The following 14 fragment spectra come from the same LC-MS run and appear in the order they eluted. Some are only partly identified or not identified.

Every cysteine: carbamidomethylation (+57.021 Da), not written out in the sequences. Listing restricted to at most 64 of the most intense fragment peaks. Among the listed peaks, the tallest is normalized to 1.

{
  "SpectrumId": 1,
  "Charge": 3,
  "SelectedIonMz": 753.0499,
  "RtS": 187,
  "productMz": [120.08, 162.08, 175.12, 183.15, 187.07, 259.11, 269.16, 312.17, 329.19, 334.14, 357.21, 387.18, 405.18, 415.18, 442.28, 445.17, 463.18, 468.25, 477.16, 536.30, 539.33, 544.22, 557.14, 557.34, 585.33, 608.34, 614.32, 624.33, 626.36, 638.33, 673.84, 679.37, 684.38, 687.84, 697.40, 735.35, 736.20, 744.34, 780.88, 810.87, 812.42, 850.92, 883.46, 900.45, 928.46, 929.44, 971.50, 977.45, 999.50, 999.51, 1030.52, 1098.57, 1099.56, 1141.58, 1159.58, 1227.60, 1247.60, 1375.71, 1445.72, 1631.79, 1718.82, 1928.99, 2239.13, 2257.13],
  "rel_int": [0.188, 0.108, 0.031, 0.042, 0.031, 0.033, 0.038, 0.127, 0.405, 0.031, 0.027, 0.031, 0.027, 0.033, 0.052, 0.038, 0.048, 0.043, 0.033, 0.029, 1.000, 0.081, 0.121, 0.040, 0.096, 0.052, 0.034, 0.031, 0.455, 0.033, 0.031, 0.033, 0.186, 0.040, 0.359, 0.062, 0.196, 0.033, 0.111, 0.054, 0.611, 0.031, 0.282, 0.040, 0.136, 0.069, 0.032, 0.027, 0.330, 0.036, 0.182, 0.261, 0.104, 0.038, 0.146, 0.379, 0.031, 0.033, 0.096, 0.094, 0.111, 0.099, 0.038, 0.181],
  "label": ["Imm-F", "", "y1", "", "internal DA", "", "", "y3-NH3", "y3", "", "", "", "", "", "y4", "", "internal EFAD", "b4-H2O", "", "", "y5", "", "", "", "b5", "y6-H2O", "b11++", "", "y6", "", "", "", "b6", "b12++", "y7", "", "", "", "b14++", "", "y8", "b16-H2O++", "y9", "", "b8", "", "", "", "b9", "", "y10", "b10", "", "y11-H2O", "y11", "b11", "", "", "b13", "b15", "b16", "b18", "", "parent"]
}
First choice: KIDEVVEDAVEFADASPLPGR (prob. 99%)
Elemental formula: C99H157N25O35
Bonds covered: 14 of 20

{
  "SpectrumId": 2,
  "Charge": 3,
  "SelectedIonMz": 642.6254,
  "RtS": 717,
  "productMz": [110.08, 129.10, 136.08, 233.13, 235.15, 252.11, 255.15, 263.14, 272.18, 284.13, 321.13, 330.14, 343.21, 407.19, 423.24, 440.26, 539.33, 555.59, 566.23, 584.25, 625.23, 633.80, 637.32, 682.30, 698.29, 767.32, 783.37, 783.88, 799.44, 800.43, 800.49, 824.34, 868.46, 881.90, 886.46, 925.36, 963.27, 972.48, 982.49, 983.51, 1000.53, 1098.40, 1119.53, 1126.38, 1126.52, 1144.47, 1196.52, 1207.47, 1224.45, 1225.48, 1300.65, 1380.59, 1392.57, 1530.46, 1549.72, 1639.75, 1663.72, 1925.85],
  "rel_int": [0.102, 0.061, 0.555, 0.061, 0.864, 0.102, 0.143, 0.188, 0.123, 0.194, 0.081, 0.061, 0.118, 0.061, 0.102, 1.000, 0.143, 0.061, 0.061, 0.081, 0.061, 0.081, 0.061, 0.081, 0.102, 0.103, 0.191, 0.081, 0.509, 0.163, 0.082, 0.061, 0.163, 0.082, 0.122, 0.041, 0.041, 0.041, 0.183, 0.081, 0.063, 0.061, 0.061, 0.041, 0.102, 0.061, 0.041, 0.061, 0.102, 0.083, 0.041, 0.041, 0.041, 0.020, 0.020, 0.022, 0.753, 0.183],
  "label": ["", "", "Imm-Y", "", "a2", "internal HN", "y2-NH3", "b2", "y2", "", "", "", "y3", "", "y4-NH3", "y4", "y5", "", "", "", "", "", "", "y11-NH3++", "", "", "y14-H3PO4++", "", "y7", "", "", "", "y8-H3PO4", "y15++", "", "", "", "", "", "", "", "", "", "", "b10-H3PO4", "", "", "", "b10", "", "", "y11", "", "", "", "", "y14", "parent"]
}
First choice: YVGPEYHNS(ph)PYVPAPR (prob. 95%)
Elemental formula: C86H121N22O27P
Bonds covered: 9 of 15

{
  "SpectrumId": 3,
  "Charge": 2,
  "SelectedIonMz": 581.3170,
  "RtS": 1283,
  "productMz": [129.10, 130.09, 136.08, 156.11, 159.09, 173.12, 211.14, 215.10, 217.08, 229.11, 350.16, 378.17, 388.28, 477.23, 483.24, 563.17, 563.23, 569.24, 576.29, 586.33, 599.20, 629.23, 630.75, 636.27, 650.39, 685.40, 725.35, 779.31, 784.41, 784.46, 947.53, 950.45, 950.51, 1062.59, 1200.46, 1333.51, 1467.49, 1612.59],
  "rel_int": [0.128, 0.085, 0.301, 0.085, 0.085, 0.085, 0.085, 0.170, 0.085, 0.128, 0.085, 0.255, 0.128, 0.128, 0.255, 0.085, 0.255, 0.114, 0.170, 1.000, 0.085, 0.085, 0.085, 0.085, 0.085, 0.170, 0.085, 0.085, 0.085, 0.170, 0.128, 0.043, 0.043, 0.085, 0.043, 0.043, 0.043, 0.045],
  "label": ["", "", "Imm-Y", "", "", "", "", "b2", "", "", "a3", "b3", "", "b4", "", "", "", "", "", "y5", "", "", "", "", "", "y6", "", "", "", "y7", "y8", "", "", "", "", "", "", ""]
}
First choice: VDYVVPSINR (prob. 90%)
Elemental formula: C52H84N14O16
Bonds covered: 4 of 9

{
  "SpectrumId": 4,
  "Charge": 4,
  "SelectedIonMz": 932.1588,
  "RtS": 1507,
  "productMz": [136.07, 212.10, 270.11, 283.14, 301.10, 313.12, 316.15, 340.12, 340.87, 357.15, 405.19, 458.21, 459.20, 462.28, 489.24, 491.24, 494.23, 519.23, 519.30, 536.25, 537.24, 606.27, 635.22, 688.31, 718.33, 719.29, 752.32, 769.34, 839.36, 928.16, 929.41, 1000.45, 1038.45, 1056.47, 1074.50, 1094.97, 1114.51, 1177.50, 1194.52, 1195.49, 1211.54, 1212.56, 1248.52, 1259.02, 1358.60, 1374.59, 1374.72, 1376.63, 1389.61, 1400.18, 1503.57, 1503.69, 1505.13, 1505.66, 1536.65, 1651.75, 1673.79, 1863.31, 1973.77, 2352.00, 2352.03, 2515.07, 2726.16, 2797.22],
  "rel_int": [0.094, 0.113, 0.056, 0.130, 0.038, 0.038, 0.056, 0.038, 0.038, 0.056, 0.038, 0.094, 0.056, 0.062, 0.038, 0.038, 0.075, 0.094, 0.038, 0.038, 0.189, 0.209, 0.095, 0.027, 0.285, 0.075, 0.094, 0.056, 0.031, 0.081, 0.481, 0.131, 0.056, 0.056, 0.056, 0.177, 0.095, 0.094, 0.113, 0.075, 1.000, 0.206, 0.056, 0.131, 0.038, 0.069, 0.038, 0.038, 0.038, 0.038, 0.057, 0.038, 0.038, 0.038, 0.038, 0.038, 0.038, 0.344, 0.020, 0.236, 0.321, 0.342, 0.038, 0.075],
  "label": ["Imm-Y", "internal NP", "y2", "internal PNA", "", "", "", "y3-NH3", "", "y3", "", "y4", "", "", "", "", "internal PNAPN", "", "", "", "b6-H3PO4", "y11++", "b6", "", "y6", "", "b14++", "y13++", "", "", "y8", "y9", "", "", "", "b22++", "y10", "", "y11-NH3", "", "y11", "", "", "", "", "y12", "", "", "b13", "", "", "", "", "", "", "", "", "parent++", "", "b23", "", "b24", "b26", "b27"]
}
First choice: TAAHSS(ph)PPRGPSYNPSTGGTANYYPNAPNPYTSNH (prob. 55%); TAAHS(ph)SPPRGPSYNPSTGGTANYYPNAPNPYTSNH (prob. 15%); T(ph)AAHSSPPRGPSYNPSTGGTANYYPNAPNPYTSNH (prob. 10%); something unlisted (prob. 20%)
Localization is not certain.

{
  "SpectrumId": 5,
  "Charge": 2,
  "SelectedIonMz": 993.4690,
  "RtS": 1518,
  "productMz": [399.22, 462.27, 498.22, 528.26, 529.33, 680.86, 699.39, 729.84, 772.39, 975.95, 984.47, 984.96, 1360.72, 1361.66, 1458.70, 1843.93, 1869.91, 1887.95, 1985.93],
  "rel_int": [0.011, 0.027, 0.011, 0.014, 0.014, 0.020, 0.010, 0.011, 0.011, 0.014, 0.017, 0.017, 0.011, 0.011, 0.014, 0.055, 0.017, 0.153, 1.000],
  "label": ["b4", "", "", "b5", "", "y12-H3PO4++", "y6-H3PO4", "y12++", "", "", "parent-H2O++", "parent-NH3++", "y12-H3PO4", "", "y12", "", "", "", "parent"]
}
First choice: GVEIEPYSSLNTS(ph)PTRR (prob. 45%); GVEIEPYSSLNT(ph)SPTRR (prob. 5%); GVEIEPYSSLNTSPT(ph)RR (prob. 5%); something unlisted (prob. 45%)
Localization is not certain.

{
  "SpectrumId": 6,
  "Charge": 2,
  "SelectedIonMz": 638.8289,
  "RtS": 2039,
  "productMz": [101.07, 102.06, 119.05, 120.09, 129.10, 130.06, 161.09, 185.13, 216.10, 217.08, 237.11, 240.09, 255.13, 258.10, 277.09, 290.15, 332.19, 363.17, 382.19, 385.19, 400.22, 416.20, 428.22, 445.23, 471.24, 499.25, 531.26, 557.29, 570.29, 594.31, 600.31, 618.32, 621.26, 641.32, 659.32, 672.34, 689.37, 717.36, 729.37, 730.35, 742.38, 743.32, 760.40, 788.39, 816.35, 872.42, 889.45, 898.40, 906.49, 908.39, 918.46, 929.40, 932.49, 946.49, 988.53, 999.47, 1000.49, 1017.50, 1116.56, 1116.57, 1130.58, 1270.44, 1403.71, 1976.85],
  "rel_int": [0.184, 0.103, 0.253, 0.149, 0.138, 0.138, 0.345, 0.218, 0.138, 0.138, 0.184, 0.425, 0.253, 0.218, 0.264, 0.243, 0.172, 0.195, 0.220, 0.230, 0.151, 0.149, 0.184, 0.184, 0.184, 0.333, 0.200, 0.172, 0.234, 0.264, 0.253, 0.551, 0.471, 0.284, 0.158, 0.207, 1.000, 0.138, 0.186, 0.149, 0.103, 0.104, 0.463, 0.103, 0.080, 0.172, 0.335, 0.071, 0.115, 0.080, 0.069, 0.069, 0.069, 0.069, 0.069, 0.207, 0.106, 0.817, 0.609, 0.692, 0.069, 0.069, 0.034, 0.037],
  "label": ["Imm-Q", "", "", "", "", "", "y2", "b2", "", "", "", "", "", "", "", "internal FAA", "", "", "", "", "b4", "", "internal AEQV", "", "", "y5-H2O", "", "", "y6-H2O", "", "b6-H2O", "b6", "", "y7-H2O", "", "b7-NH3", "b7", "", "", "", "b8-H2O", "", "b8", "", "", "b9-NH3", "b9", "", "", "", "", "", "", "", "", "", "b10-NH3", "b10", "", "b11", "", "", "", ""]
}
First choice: LASQFAAAEQVAA (prob. 99%)
Elemental formula: C56H89N15O19
Bonds covered: 8 of 12

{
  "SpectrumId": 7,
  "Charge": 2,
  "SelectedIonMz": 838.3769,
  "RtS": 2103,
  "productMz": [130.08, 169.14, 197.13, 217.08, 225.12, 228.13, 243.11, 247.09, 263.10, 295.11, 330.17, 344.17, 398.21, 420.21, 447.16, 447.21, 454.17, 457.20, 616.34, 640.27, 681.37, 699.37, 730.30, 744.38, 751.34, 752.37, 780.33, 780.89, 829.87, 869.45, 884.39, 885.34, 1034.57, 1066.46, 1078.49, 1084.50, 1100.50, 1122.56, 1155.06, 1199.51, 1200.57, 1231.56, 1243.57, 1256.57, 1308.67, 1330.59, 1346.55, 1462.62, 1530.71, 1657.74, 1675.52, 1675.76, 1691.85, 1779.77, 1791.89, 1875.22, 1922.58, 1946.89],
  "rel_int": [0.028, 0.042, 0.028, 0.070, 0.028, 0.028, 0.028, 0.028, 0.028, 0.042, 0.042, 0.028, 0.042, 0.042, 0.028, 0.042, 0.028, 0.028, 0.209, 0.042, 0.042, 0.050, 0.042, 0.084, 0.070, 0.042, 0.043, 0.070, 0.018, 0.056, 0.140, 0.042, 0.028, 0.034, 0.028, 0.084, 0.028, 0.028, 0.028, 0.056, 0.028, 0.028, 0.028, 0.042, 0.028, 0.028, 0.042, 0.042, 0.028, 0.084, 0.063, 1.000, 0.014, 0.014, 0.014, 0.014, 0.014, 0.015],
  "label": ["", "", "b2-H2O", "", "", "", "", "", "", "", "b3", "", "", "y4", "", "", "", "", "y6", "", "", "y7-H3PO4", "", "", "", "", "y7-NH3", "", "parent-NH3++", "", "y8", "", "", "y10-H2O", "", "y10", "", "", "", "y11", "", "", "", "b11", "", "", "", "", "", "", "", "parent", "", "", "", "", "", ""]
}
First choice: LTDFDSLST(ph)PVSADK (prob. 90%); LTDFDSLS(ph)TPVSADK (prob. 5%)
Localization is not certain.
Elemental formula: C69H111N16O30P
Bonds covered: 6 of 14

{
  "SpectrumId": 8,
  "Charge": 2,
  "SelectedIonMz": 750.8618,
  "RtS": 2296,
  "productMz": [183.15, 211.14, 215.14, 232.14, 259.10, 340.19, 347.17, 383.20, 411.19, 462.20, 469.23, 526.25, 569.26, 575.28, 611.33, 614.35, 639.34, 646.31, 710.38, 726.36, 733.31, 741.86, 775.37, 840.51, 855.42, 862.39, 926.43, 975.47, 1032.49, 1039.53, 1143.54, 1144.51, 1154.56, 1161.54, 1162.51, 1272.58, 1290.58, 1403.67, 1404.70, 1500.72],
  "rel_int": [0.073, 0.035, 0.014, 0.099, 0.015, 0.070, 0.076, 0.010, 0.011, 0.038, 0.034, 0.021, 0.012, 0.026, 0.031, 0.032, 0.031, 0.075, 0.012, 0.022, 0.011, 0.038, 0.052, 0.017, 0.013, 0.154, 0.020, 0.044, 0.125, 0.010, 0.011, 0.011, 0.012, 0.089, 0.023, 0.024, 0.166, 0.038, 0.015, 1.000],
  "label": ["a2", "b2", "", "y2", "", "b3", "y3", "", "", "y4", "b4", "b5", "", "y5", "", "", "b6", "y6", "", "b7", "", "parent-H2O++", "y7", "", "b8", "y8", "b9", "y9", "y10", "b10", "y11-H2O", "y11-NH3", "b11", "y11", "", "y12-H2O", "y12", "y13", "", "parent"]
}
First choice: PLEEGLSEAIDDGR (prob. 90%)
Elemental formula: C62H101N17O26
Bonds covered: 12 of 13

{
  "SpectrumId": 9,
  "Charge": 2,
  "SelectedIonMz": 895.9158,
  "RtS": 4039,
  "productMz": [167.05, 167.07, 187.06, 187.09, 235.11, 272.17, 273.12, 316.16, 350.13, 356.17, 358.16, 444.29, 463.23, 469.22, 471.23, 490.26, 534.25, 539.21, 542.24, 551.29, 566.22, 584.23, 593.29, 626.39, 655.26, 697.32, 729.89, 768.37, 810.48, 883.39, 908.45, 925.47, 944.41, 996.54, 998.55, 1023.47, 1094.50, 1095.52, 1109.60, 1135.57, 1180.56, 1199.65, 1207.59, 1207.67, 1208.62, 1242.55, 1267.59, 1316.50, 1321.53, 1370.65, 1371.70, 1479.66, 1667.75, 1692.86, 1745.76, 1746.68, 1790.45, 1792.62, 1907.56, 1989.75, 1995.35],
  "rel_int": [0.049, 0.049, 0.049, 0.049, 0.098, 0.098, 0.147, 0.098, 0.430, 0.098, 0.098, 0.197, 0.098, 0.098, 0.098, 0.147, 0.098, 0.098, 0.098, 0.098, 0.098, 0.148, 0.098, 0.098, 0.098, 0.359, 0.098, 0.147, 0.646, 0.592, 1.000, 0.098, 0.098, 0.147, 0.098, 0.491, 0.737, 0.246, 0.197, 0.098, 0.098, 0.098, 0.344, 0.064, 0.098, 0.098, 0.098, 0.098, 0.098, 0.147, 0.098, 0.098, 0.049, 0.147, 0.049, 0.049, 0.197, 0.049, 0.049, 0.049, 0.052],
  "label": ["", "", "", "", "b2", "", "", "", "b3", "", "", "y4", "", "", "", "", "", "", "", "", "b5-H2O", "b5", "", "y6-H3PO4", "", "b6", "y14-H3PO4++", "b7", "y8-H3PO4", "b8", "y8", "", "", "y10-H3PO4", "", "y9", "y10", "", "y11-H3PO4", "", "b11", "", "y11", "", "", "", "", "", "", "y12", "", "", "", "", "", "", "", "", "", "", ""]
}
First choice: AYDAYLADPSLS(ph)PSLK (prob. 90%)
Elemental formula: C78H120N17O29P
Bonds covered: 9 of 15

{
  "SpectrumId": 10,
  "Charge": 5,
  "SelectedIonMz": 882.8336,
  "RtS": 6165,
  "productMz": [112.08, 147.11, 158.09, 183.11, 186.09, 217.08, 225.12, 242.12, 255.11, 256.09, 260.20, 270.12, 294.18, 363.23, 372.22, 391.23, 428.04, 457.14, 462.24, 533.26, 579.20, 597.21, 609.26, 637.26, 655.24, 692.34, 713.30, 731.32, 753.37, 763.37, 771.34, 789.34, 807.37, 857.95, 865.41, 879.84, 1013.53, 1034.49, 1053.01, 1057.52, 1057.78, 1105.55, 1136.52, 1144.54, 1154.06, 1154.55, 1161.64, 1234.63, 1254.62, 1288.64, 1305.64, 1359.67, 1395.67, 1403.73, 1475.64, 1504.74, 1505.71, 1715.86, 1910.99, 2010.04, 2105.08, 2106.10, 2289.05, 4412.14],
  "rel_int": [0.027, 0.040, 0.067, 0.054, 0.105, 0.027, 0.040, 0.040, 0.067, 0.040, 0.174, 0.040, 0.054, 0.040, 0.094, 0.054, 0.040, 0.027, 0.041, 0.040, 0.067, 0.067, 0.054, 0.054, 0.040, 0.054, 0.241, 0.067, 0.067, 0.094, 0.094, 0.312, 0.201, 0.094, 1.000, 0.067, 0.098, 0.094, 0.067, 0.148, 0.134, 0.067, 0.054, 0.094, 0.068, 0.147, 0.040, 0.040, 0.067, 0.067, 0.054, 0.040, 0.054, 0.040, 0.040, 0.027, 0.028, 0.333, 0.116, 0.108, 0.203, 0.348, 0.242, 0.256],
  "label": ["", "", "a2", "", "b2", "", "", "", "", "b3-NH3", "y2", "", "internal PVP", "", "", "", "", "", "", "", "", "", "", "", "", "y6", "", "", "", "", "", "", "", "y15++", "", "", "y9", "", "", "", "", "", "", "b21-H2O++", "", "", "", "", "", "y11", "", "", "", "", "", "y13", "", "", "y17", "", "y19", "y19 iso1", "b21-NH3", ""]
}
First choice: NASTGETM(ox)ETPLRS(ph)PRPVPSTPPPVPISEFQHLATESDLK (prob. 20%); NASTGETM(ox)ET(ph)PLRSPRPVPSTPPPVPISEFQHLATESDLK (prob. 15%); NASTGETM(ox)ETPLRSPRPVPST(ph)PPPVPISEFQHLATESDLK (prob. 5%); NAS(ph)TGETM(ox)ETPLRSPRPVPSTPPPVPISEFQHLATESDLK (prob. 5%); something unlisted (prob. 55%)
Localization is not certain.

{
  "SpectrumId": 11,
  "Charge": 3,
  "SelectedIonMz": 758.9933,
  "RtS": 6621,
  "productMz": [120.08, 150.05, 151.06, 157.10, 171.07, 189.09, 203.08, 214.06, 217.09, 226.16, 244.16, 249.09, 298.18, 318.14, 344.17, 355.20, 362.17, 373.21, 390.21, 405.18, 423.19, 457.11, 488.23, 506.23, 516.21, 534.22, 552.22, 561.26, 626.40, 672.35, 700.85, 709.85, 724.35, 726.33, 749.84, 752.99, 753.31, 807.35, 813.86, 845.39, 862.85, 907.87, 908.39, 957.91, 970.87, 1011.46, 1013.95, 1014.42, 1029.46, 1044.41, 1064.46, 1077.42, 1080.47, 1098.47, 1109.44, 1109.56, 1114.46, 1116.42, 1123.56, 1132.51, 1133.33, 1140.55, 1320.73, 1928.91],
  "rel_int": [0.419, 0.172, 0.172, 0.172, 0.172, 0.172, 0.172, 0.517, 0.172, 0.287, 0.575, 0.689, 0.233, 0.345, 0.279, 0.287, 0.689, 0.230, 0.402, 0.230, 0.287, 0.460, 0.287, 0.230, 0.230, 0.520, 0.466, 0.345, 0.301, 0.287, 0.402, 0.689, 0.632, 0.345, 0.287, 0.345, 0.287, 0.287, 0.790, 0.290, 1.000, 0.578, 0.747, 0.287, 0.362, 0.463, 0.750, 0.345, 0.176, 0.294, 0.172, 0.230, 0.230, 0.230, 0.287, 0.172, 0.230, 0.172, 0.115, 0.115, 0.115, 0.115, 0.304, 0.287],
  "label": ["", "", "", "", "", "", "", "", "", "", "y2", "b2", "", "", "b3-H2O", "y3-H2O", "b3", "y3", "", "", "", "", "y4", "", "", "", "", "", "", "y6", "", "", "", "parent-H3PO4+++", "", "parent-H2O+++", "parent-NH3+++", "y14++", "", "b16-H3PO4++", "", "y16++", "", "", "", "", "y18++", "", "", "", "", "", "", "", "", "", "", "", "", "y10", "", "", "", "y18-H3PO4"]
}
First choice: TM(ox)LVSNDAS(ph)KSDEEAIDEPK (prob. 55%); TM(ox)LVS(ph)NDASKSDEEAIDEPK (prob. 25%); TM(ox)LVSNDASKS(ph)DEEAIDEPK (prob. 10%)
Localization is not certain.

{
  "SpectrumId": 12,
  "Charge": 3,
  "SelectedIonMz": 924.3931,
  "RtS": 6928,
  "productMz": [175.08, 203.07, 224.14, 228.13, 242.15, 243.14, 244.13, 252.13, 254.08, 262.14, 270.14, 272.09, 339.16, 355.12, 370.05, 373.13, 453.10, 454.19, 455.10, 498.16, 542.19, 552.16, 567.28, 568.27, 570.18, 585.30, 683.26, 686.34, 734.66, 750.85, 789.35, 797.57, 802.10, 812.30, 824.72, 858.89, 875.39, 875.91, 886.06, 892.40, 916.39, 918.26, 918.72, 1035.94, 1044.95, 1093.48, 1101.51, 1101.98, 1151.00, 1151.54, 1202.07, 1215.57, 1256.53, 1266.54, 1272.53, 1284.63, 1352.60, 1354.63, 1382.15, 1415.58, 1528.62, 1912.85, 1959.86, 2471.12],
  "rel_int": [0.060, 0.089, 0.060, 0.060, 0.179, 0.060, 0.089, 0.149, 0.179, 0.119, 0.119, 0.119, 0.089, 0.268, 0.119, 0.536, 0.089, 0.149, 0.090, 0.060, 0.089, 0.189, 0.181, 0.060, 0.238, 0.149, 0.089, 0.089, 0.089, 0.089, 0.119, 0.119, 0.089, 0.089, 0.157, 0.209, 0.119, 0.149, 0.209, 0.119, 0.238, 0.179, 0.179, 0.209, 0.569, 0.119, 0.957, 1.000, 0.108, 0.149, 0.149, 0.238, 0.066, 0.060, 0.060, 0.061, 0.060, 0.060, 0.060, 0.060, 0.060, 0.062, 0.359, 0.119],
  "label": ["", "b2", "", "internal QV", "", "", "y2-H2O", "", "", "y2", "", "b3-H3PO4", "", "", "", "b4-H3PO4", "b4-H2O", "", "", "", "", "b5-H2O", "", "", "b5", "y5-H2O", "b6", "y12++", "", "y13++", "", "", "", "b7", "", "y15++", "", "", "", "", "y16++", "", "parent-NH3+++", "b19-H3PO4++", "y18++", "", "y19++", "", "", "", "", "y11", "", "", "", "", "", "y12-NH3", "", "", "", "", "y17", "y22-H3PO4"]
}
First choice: DSS(ph)TVIEQDSEERPAEEEGNQVDK (prob. 85%); DS(ph)STVIEQDSEERPAEEEGNQVDK (prob. 10%)
Localization is not certain.
Elemental formula: C107H172N31O53P
Bonds covered: 10 of 23

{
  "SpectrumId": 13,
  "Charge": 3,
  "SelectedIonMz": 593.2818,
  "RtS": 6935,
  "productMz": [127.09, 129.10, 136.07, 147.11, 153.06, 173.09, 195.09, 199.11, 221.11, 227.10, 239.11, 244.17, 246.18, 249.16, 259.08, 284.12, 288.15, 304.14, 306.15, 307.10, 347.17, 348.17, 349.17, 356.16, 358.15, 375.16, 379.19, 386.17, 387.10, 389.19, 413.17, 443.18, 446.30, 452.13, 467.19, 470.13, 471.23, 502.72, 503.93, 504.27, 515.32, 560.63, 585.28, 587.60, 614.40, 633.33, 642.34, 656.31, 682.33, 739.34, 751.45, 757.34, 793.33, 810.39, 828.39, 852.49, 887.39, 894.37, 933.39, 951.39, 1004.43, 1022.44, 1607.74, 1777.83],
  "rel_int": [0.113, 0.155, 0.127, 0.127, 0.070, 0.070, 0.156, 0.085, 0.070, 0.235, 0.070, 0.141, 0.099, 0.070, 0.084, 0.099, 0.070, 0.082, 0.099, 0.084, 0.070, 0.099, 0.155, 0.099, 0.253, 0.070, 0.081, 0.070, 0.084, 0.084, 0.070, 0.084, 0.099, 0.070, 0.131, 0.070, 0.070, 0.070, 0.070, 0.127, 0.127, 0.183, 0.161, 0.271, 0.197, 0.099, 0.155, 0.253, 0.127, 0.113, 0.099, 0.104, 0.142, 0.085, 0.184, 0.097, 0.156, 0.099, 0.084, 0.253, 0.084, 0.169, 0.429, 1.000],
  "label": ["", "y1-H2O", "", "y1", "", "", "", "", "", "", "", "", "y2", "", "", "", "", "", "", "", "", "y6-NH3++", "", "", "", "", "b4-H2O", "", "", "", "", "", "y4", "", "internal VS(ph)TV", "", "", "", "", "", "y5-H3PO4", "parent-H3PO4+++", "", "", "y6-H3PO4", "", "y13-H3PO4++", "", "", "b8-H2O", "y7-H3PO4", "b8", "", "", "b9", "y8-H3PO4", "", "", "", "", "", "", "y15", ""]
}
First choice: LGPEESSGATHVS(ph)TVVK (prob. 95%)
Elemental formula: C72H121N20O30P
Bonds covered: 6 of 16

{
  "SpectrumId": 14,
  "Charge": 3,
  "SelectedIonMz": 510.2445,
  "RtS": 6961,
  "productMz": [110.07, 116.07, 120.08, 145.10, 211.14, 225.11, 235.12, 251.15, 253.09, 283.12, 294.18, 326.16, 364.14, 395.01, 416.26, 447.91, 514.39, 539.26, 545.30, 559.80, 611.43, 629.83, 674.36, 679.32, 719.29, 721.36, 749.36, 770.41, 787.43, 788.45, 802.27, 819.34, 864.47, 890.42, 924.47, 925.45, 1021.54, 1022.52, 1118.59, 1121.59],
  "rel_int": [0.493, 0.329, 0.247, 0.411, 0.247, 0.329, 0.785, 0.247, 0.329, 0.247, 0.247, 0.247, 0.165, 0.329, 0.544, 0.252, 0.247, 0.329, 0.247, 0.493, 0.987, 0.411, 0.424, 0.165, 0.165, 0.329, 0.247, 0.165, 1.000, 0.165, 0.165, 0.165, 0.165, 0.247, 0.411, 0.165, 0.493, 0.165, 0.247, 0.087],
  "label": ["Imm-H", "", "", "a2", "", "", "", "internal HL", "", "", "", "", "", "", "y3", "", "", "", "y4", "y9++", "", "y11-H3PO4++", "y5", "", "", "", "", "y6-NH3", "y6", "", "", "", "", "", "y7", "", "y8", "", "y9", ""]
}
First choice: ATS(ph)APPHLEELQR (prob. 90%); AT(ph)SAPPHLEELQR (prob. 10%)
Localization is not certain.
Elemental formula: C62H102N19O24P
Bonds covered: 7 of 12

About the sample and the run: Conditions of this sample: organism: Physcomitrella patens. Proteins were proteolysed with trypsin. Spectrometer: TripleTOF 5600.